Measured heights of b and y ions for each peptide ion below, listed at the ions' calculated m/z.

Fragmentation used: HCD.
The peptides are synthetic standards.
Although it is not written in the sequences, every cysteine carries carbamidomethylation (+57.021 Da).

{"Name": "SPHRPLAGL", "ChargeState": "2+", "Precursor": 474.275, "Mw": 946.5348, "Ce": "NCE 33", "data": [[132.102, 19, "y1"], [185.092, 18, "b2"], [189.123, 25, "y2"], [239.630, 3, "b4^2+"], [260.160, 5, "y3"], [322.151, 5, "b3"], [344.698, 13, "b6^2+"], [380.217, 10, "b7^2+"], [382.232, 100, "y7^2+"], [408.727, 9, "b8^2+"], [430.759, 41, "y8^2+"], [470.297, 17, "y5"], [478.252, 12, "b4"], [626.398, 43, "y6"], [688.389, 8, "b6"], [759.426, 10, "b7"], [763.457, 75, "y7"], [816.448, 11, "b8"], [860.510, 5, "y8"]]}

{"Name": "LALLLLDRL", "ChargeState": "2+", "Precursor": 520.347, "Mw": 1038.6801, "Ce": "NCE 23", "data": [[132.102, 83, "y1"], [185.128, 38, "b2"], [298.213, 54, "b3"], [403.230, 20, "y3"], [411.297, 26, "b4"], [428.287, 20, "y7^2+"], [454.800, 15, "b8^2+"], [516.314, 61, "y4"], [524.381, 15, "b5"], [629.398, 100, "y5"], [742.482, 59, "y6"], [855.566, 38, "y7"], [908.593, 32, "b8"]]}

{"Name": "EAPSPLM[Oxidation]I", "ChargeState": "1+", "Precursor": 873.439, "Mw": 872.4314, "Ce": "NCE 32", "data": [[201.087, 2, "b2"], [279.137, 44, "y2"], [298.140, 2, "b3"], [385.172, 2, "b4"], [392.221, 7, "y3"], [482.225, 1, "b5"], [489.274, 100, "y4"], [576.306, 9, "y5"], [595.309, 3, "b6"], [673.359, 55, "y6"], [742.344, 2, "b7"], [744.396, 2, "y7"]]}

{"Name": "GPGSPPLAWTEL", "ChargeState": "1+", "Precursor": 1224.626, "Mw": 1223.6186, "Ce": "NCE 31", "data": [[396.188, 6, "b5"], [606.325, 13, "b7"], [677.362, 29, "b8"], [829.445, 9, "y7"], [863.441, 13, "b9"], [926.498, 100, "y8"], [964.489, 6, "b10"], [1093.531, 7, "b11"]]}